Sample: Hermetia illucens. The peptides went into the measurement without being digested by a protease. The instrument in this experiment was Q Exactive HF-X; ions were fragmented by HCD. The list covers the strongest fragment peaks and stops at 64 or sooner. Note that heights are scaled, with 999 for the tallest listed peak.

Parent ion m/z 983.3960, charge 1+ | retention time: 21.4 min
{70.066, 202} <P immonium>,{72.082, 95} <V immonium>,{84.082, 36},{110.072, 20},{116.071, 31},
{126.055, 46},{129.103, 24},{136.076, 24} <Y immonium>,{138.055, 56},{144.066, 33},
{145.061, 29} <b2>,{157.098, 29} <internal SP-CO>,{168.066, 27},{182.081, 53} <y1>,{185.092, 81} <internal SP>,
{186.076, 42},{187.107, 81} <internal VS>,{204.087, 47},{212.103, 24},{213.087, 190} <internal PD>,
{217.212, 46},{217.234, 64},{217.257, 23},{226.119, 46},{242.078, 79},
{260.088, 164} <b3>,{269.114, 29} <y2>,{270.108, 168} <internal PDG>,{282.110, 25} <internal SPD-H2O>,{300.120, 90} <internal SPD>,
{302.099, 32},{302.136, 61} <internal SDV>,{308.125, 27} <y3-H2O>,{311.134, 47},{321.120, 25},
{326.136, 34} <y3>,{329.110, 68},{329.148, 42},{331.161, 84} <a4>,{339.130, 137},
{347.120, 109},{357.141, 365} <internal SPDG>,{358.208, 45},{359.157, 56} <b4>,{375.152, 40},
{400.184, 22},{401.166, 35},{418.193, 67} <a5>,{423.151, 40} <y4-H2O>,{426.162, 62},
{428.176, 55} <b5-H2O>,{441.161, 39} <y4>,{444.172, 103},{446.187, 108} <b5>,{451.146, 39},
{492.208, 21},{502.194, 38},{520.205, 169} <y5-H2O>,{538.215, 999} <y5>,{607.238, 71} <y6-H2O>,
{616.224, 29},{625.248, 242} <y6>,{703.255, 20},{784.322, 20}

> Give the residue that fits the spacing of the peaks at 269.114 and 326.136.
For a gap of 57.022, the match is glycine (G), with residue mass 57.021.

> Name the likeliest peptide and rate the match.
* GSDVSPDGSY, almost certain, 99%

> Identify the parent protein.
Pupal cuticle protein Edg-78E (HERILL_LOCUS13158, A0A7R8V0P3), residues 35 to 44 (not unique: other genes encoding it, 1).

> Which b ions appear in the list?
b2, b3, b4 and b5.

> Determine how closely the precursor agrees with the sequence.
Theoretical m/z 983.3952; mass error +0.8 ppm.